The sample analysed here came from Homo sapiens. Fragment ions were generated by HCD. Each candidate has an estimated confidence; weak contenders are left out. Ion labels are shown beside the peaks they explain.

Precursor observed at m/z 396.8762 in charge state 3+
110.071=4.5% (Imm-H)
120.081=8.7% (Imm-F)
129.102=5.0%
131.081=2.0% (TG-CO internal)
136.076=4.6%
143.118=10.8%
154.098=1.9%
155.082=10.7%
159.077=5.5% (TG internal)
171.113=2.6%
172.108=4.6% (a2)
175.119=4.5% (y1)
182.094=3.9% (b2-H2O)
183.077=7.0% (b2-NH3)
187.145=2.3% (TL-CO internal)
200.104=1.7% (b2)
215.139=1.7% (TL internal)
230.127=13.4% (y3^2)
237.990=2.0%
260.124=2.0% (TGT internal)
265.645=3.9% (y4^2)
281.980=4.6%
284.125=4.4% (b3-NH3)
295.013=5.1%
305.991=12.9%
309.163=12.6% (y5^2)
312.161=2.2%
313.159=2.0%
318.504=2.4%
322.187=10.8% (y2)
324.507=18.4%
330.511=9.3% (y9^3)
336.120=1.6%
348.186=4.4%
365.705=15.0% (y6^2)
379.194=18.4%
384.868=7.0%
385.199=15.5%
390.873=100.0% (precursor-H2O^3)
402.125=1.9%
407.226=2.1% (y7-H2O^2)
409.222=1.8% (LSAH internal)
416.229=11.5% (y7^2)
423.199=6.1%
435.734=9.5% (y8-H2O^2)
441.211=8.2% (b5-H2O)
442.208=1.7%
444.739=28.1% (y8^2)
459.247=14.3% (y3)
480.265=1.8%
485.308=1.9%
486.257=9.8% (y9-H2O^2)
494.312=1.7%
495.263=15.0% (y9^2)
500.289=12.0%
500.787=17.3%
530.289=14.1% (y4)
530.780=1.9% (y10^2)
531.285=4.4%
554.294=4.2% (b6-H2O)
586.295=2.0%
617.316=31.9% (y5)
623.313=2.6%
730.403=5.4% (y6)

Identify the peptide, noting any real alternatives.
QATGTLSAHFR
Probability correct: 0.99
Other contenders: none in contention